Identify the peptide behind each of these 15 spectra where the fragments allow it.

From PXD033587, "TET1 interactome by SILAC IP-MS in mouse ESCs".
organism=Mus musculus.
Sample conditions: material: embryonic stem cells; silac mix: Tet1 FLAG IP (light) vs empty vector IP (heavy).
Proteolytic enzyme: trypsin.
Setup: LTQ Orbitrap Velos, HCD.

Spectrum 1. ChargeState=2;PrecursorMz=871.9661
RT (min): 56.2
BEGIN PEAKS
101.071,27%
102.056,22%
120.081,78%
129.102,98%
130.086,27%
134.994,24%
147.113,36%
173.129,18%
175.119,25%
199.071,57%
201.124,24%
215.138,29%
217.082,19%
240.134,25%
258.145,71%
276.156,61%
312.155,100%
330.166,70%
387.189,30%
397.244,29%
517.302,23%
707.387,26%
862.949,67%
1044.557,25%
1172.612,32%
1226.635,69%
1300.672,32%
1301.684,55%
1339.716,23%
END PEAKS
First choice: ESLIQQLREELQEK
Estimated probability: 0.99
Peak identities:
BEGIN PEAKS
101.071,27% imm. Q
102.056,22% a1+
120.081,78% n/a
129.102,98% y1-H2O+
130.086,27% y1-NH3+
134.994,24% n/a
147.113,36% y1+
173.129,18% internal SL-CO
175.119,25% n/a
199.071,57% b2-H2O+
201.124,24% internal SL
215.138,29% n/a
217.082,19% b2+
240.134,25% n/a
258.145,71% y2-H2O+
276.156,61% y2+
312.155,100% b3-H2O+
330.166,70% b3+
387.189,30% y3-NH3+
397.244,29% n/a
517.302,23% y4+
707.387,26% y11++
862.949,67% precursor-H2O++
1044.557,25% y8+
1172.612,32% y9+
1226.635,69% b10+
1300.672,32% y10+
1301.684,55% n/a
1339.716,23% b11+
END PEAKS

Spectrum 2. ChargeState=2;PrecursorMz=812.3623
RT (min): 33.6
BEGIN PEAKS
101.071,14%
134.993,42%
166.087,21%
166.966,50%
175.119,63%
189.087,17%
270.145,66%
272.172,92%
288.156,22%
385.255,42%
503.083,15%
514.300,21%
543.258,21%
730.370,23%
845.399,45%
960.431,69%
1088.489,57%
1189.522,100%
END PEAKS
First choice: TSVM[Oxidation]TQDDSEELPR
Estimated probability: 0.99
Peak identities:
BEGIN PEAKS
101.071,14% imm. Q
134.993,42% n/a
166.087,21% n/a
166.966,50% n/a
175.119,63% y1+
189.087,17% b2+
270.145,66% b3-H2O+
272.172,92% y2+
288.156,22% b3+
385.255,42% y3+
503.083,15% n/a
514.300,21% y4+
543.258,21% n/a
730.370,23% y6+
845.399,45% y7+
960.431,69% y8+
1088.489,57% y9+
1189.522,100% y10+
END PEAKS

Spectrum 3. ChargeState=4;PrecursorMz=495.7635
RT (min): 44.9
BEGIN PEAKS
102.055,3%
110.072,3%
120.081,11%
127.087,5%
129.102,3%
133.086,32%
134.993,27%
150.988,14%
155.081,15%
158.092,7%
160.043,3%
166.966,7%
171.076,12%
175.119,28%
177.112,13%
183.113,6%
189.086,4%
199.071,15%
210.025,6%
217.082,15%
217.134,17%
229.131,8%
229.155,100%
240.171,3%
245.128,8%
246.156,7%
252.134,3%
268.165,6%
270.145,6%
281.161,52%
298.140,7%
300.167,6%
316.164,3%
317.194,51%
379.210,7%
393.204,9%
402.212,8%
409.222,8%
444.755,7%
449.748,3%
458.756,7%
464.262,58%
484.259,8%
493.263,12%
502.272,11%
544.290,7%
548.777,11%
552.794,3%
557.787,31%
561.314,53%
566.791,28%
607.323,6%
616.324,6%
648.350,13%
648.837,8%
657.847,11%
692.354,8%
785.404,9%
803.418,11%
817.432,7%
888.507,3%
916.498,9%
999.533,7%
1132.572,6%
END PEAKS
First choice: ESVPRPHLSEVTSPFAAR
Estimated probability: 0.99
Peak identities:
BEGIN PEAKS
102.055,3% a1+
110.072,3% imm. H
120.081,11% imm. F
127.087,5% n/a
129.102,3% n/a
133.086,32% n/a
134.993,27% n/a
150.988,14% n/a
155.081,15% n/a
158.092,7% y1-NH3+
160.043,3% n/a
166.966,7% n/a
171.076,12% n/a
175.119,28% y1+
177.112,13% n/a
183.113,6% n/a
189.086,4% a2+
199.071,15% b2-H2O+
210.025,6% n/a
217.082,15% b2+
217.134,17% internal PF-CO
229.131,8% y2-NH3+
229.155,100% n/a
240.171,3% n/a
245.128,8% internal PF
246.156,7% y2+
252.134,3% n/a
268.165,6% n/a
270.145,6% n/a
281.161,52% y5++
298.140,7% b3-H2O+
300.167,6% y3-NH3+
316.164,3% y6-NH3++
317.194,51% y3+
379.210,7% n/a
393.204,9% b7-H2O++
402.212,8% b7++
409.222,8% n/a
444.755,7% n/a
449.748,3% b8-H2O++
458.756,7% b8++
464.262,58% y4+
484.259,8% n/a
493.263,12% b9-H2O++
502.272,11% b9++
544.290,7% y5-NH3+
548.777,11% n/a
552.794,3% n/a
557.787,31% b10-H2O++
561.314,53% y5+
566.791,28% b10++
607.323,6% b11-H2O++
616.324,6% b11++
648.350,13% y6+
648.837,8% y12-H2O++
657.847,11% y12++
692.354,8% n/a
785.404,9% b7-H2O+
803.418,11% b7+
817.432,7% n/a
888.507,3% a8+
916.498,9% b8+
999.533,7% n/a
1132.572,6% b10+
END PEAKS

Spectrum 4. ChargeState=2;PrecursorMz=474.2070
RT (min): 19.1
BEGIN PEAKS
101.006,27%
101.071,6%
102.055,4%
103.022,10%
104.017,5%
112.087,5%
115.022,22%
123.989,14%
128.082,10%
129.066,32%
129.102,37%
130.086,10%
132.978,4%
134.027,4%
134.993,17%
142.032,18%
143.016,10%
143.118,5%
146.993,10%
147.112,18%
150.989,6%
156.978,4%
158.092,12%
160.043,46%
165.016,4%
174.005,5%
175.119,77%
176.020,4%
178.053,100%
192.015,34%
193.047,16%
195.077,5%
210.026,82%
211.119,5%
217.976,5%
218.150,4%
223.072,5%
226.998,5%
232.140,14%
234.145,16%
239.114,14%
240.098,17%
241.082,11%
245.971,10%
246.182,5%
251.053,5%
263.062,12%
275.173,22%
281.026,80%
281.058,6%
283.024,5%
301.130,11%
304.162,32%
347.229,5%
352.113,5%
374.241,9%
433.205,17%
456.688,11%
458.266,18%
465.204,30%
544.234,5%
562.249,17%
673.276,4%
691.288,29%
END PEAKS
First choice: QQEEEER
Estimated probability: 0.99
Peak identities:
BEGIN PEAKS
101.006,27% n/a
101.071,6% a1+
102.055,4% imm. E
103.022,10% n/a
104.017,5% n/a
112.087,5% imm. R-NH3
115.022,22% n/a
123.989,14% n/a
128.082,10% n/a
129.066,32% n/a
129.102,37% n/a
130.086,10% n/a
132.978,4% n/a
134.027,4% n/a
134.993,17% n/a
142.032,18% n/a
143.016,10% n/a
143.118,5% n/a
146.993,10% n/a
147.112,18% n/a
150.989,6% n/a
156.978,4% n/a
158.092,12% y1-NH3+
160.043,46% n/a
165.016,4% n/a
174.005,5% n/a
175.119,77% y1+
176.020,4% n/a
178.053,100% n/a
192.015,34% n/a
193.047,16% n/a
195.077,5% n/a
210.026,82% n/a
211.119,5% n/a
217.976,5% n/a
218.150,4% n/a
223.072,5% n/a
226.998,5% n/a
232.140,14% n/a
234.145,16% n/a
239.114,14% b2-H2O+
240.098,17% b2-NH3+
241.082,11% n/a
245.971,10% n/a
246.182,5% n/a
251.053,5% n/a
263.062,12% n/a
275.173,22% n/a
281.026,80% n/a
281.058,6% n/a
283.024,5% n/a
301.130,11% n/a
304.162,32% y2+
347.229,5% n/a
352.113,5% n/a
374.241,9% n/a
433.205,17% y3+
456.688,11% n/a
458.266,18% n/a
465.204,30% precursor-H2O++
544.234,5% y4-H2O+
562.249,17% y4+
673.276,4% y5-H2O+
691.288,29% y5+
END PEAKS

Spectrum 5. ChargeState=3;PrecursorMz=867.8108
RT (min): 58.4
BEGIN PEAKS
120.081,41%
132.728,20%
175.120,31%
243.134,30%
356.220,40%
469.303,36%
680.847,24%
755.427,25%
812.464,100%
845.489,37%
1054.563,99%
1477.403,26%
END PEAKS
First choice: ELLLLPQDTGGPSLLGGGAGGPLLAER
Estimated probability: 0.90
Peak identities:
BEGIN PEAKS
120.081,41% n/a
132.728,20% n/a
175.120,31% y1+
243.134,30% b2+
356.220,40% b3+
469.303,36% b4+
680.847,24% n/a
755.427,25% n/a
812.464,100% y8+
845.489,37% n/a
1054.563,99% y12+
1477.403,26% n/a
END PEAKS

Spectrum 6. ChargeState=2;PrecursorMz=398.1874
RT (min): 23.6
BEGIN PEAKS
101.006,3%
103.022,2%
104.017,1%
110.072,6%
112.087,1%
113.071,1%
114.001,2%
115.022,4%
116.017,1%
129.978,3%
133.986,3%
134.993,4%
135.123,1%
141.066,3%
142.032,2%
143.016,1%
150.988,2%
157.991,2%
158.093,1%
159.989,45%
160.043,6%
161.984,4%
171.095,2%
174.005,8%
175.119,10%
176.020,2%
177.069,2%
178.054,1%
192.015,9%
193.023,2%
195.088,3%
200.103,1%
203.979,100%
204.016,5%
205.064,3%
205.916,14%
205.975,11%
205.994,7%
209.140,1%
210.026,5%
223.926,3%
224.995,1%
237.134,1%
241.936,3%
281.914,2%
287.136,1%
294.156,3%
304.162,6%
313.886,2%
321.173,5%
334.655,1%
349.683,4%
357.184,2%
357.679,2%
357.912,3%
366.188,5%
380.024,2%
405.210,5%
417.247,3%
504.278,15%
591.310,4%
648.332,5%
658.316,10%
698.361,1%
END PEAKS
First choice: M[Oxidation]GSSIER
Estimated probability: 0.90
Peak identities:
BEGIN PEAKS
101.006,3% n/a
103.022,2% n/a
104.017,1% n/a
110.072,6% n/a
112.087,1% imm. R-NH3
113.071,1% n/a
114.001,2% n/a
115.022,4% n/a
116.017,1% n/a
129.978,3% n/a
133.986,3% n/a
134.993,4% n/a
135.123,1% n/a
141.066,3% b2-CH4SO+
142.032,2% n/a
143.016,1% n/a
150.988,2% n/a
157.991,2% n/a
158.093,1% y1-NH3+
159.989,45% n/a
160.043,6% n/a
161.984,4% n/a
171.095,2% n/a
174.005,8% n/a
175.119,10% y1+
176.020,2% n/a
177.069,2% a2+
178.054,1% n/a
192.015,9% n/a
193.023,2% n/a
195.088,3% n/a
200.103,1% n/a
203.979,100% n/a
204.016,5% n/a
205.064,3% b2+
205.916,14% n/a
205.975,11% n/a
205.994,7% n/a
209.140,1% n/a
210.026,5% n/a
223.926,3% n/a
224.995,1% n/a
237.134,1% n/a
241.936,3% n/a
281.914,2% n/a
287.136,1% y2-NH3+
294.156,3% n/a
304.162,6% y2+
313.886,2% n/a
321.173,5% n/a
334.655,1% n/a
349.683,4% n/a
357.184,2% n/a
357.679,2% n/a
357.912,3% n/a
366.188,5% precursor-CH4SO++
380.024,2% n/a
405.210,5% n/a
417.247,3% y3+
504.278,15% y4+
591.310,4% y5+
648.332,5% y6+
658.316,10% n/a
698.361,1% n/a
END PEAKS

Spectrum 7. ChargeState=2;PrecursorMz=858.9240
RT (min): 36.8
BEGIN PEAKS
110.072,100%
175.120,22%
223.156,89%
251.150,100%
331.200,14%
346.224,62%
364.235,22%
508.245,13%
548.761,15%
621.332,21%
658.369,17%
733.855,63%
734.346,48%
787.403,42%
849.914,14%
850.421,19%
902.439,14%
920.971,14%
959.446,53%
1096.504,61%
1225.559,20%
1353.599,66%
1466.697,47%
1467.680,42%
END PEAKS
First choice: HLLGAEHGDEAQGGGLR
Estimated probability: 0.99
Peak identities:
BEGIN PEAKS
110.072,100% imm. H
175.120,22% y1+
223.156,89% a2+
251.150,100% b2+
331.200,14% n/a
346.224,62% b3-H2O+
364.235,22% b3+
508.245,13% n/a
548.761,15% y11++
621.332,21% b6+
658.369,17% y7+
733.855,63% y15++
734.346,48% n/a
787.403,42% y8+
849.914,14% precursor-H2O++
850.421,19% precursor-NH3++
902.439,14% y9+
920.971,14% n/a
959.446,53% y10+
1096.504,61% y11+
1225.559,20% y12+
1353.599,66% y14+
1466.697,47% y15+
1467.680,42% n/a
END PEAKS

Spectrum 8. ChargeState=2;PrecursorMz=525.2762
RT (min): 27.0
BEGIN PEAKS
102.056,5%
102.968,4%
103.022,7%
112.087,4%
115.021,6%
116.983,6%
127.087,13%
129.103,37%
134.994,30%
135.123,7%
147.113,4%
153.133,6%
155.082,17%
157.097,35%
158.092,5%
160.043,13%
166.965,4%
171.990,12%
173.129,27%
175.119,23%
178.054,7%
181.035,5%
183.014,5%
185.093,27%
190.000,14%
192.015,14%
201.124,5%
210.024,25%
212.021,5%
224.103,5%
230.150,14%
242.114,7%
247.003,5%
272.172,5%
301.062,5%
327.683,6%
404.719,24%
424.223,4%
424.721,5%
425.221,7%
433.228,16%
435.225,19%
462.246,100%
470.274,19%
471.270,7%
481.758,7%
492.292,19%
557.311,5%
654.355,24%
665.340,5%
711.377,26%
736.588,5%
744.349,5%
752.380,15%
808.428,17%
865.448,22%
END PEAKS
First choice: SPGPGPSPTPR
Estimated probability: 0.90
Peak identities:
BEGIN PEAKS
102.056,5% n/a
102.968,4% n/a
103.022,7% n/a
112.087,4% imm. R-NH3
115.021,6% n/a
116.983,6% n/a
127.087,13% n/a
129.103,37% n/a
134.994,30% n/a
135.123,7% n/a
147.113,4% n/a
153.133,6% n/a
155.082,17% n/a
157.097,35% a2+
158.092,5% y1-NH3+
160.043,13% n/a
166.965,4% n/a
171.990,12% n/a
173.129,27% n/a
175.119,23% y1+
178.054,7% n/a
181.035,5% n/a
183.014,5% n/a
185.093,27% b2+
190.000,14% n/a
192.015,14% n/a
201.124,5% n/a
210.024,25% n/a
212.021,5% n/a
224.103,5% b3-H2O+
230.150,14% n/a
242.114,7% b3+
247.003,5% n/a
272.172,5% y2+
301.062,5% n/a
327.683,6% y6++
404.719,24% y8++
424.223,4% y9-H2O++
424.721,5% y9-NH3++
425.221,7% n/a
433.228,16% y9++
435.225,19% n/a
462.246,100% n/a
470.274,19% y4+
471.270,7% n/a
481.758,7% y10++
492.292,19% n/a
557.311,5% y5+
654.355,24% y6+
665.340,5% n/a
711.377,26% y7+
736.588,5% n/a
744.349,5% n/a
752.380,15% n/a
808.428,17% y8+
865.448,22% y9+
END PEAKS

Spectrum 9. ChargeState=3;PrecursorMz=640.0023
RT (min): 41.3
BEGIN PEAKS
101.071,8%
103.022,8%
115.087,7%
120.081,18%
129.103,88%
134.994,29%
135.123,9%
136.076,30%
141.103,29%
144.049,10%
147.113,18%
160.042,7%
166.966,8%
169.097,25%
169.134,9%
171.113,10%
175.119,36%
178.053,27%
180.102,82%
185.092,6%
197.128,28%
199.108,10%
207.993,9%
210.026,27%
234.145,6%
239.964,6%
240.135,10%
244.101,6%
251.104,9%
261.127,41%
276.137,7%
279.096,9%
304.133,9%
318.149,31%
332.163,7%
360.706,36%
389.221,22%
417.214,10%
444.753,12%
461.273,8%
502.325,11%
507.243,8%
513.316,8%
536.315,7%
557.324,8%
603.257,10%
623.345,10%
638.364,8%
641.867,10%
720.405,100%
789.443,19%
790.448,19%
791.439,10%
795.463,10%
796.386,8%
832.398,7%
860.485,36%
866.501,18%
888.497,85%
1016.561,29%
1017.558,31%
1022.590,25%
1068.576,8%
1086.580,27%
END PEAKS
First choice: KETEDKTPTPAPSFLTR
Estimated probability: 0.99
Peak identities:
BEGIN PEAKS
101.071,8% n/a
103.022,8% n/a
115.087,7% n/a
120.081,18% imm. F
129.103,88% n/a
134.994,29% n/a
135.123,9% n/a
136.076,30% n/a
141.103,29% n/a
144.049,10% n/a
147.113,18% n/a
160.042,7% n/a
166.966,8% n/a
169.097,25% n/a
169.134,9% n/a
171.113,10% n/a
175.119,36% y1+
178.053,27% n/a
180.102,82% b3++
185.092,6% n/a
197.128,28% n/a
199.108,10% n/a
207.993,9% n/a
210.026,27% n/a
234.145,6% n/a
239.964,6% n/a
240.135,10% b2-H2O+
244.101,6% n/a
251.104,9% n/a
261.127,41% n/a
276.137,7% n/a
279.096,9% n/a
304.133,9% n/a
318.149,31% n/a
332.163,7% internal PSF
360.706,36% y6++
389.221,22% n/a
417.214,10% n/a
444.753,12% y8++
461.273,8% n/a
502.325,11% n/a
507.243,8% b9-NH3++
513.316,8% n/a
536.315,7% y4+
557.324,8% n/a
603.257,10% b5+
623.345,10% y5+
638.364,8% n/a
641.867,10% n/a
720.405,100% y6+
789.443,19% n/a
790.448,19% n/a
791.439,10% y7+
795.463,10% n/a
796.386,8% n/a
832.398,7% b7+
860.485,36% n/a
866.501,18% n/a
888.497,85% y8+
1016.561,29% n/a
1017.558,31% n/a
1022.590,25% n/a
1068.576,8% y10-H2O+
1086.580,27% y10+
END PEAKS

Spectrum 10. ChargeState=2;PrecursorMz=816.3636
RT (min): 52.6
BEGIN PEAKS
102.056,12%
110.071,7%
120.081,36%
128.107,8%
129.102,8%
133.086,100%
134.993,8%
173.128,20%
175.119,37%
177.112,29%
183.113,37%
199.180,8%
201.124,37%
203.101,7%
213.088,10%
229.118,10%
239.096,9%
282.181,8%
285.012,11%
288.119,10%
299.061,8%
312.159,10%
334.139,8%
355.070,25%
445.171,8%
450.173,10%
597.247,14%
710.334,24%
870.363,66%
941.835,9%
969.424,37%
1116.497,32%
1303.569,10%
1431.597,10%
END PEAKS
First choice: VTEGEFVC[Carbamidomethyl]IFC[Carbamidomethyl]DR
Estimated probability: 0.99
Peak identities:
BEGIN PEAKS
102.056,12% imm. E
110.071,7% n/a
120.081,36% imm. F
128.107,8% n/a
129.102,8% n/a
133.086,100% n/a
134.993,8% n/a
173.128,20% a2+
175.119,37% y1+
177.112,29% n/a
183.113,37% b2-H2O+
199.180,8% n/a
201.124,37% b2+
203.101,7% n/a
213.088,10% n/a
229.118,10% n/a
239.096,9% n/a
282.181,8% n/a
285.012,11% n/a
288.119,10% internal TEG
299.061,8% n/a
312.159,10% b3-H2O+
334.139,8% internal GEF
355.070,25% n/a
445.171,8% n/a
450.173,10% y3+
597.247,14% y4+
710.334,24% y5+
870.363,66% y6+
941.835,9% n/a
969.424,37% y7+
1116.497,32% y8+
1303.569,10% n/a
1431.597,10% y11+
END PEAKS

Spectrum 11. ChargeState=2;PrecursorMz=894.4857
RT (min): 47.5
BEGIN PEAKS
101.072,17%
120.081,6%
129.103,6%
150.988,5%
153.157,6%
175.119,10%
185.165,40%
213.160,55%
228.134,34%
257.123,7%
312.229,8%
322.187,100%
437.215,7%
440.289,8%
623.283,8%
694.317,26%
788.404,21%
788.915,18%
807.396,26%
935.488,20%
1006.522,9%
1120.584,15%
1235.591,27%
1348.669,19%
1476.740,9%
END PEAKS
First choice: LVVQIDNAKLAADDFR
Estimated probability: 0.99
Peak identities:
BEGIN PEAKS
101.072,17% imm. Q
120.081,6% imm. F
129.103,6% n/a
150.988,5% n/a
153.157,6% n/a
175.119,10% y1+
185.165,40% a2+
213.160,55% b2+
228.134,34% internal VQ
257.123,7% n/a
312.229,8% b3+
322.187,100% y2+
437.215,7% y3+
440.289,8% b4+
623.283,8% y5+
694.317,26% y6+
788.404,21% y14++
788.915,18% n/a
807.396,26% y7+
935.488,20% y8+
1006.522,9% y9+
1120.584,15% y10+
1235.591,27% y11+
1348.669,19% y12+
1476.740,9% y13+
END PEAKS

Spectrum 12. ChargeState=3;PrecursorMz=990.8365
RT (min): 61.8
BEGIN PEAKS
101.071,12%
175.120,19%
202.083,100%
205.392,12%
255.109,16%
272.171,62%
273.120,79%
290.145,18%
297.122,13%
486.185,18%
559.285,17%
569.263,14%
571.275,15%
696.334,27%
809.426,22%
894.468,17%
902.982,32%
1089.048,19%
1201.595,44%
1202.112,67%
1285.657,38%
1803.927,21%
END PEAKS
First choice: NSAQPAPESGDLPTIEEALQIIHSAEPR
Estimated probability: 0.90
Peak identities:
BEGIN PEAKS
101.071,12% imm. Q
175.120,19% y1+
202.083,100% b2+
205.392,12% n/a
255.109,16% b3-H2O+
272.171,62% y2+
273.120,79% b3+
290.145,18% n/a
297.122,13% n/a
486.185,18% internal PESGD
559.285,17% y5+
569.263,14% b6+
571.275,15% n/a
696.334,27% y6+
809.426,22% y7+
894.468,17% n/a
902.982,32% n/a
1089.048,19% n/a
1201.595,44% y22++
1202.112,67% n/a
1285.657,38% b25++
1803.927,21% y16+
END PEAKS

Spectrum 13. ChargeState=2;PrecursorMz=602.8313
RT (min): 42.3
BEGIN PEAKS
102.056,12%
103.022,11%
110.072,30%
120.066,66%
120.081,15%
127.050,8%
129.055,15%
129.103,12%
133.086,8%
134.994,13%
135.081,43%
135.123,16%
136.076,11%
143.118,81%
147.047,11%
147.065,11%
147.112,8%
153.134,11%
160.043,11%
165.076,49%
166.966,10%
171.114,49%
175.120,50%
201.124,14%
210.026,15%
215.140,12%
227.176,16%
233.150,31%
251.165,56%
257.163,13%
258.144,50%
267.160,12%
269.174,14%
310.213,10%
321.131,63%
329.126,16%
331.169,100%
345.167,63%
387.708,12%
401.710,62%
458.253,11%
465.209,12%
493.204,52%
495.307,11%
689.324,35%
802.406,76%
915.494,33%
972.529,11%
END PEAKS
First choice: none found

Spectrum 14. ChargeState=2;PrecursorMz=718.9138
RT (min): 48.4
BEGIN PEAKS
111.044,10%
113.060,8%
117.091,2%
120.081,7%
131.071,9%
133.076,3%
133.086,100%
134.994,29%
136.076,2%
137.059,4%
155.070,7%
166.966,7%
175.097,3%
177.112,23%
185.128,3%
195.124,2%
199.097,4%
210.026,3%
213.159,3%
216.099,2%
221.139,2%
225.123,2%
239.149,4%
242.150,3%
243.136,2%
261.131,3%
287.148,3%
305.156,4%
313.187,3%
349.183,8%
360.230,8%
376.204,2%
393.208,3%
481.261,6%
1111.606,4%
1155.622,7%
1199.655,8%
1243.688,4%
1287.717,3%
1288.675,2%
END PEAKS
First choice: unidentified

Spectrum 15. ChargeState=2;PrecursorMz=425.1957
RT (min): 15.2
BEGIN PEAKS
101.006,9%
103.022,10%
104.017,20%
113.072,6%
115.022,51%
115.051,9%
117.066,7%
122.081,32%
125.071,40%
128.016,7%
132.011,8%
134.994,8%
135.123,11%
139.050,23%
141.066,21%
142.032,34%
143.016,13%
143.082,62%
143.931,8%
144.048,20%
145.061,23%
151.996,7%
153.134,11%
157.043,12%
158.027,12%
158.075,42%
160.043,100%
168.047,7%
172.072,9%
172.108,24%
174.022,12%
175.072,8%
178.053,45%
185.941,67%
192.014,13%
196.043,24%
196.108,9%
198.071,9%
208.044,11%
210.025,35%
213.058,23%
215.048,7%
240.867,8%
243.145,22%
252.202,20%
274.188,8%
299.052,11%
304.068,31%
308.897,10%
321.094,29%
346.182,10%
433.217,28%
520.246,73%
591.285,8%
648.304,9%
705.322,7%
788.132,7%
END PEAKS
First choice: SGGGASSGGGR
Estimated probability: 0.90
Peak identities:
BEGIN PEAKS
101.006,9% n/a
103.022,10% n/a
104.017,20% n/a
113.072,6% n/a
115.022,51% n/a
115.051,9% n/a
117.066,7% a2+
122.081,32% n/a
125.071,40% n/a
128.016,7% n/a
132.011,8% n/a
134.994,8% n/a
135.123,11% n/a
139.050,23% n/a
141.066,21% n/a
142.032,34% n/a
143.016,13% n/a
143.082,62% n/a
143.931,8% n/a
144.048,20% n/a
145.061,23% b2+
151.996,7% n/a
153.134,11% n/a
157.043,12% n/a
158.027,12% n/a
158.075,42% n/a
160.043,100% n/a
168.047,7% n/a
172.072,9% n/a
172.108,24% n/a
174.022,12% n/a
175.072,8% n/a
178.053,45% n/a
185.941,67% n/a
192.014,13% n/a
196.043,24% n/a
196.108,9% n/a
198.071,9% n/a
208.044,11% n/a
210.025,35% n/a
213.058,23% n/a
215.048,7% n/a
240.867,8% n/a
243.145,22% n/a
252.202,20% n/a
274.188,8% n/a
299.052,11% n/a
304.068,31% n/a
308.897,10% n/a
321.094,29% n/a
346.182,10% y4+
433.217,28% y5+
520.246,73% y6+
591.285,8% y7+
648.304,9% y8+
705.322,7% y9+
788.132,7% n/a
END PEAKS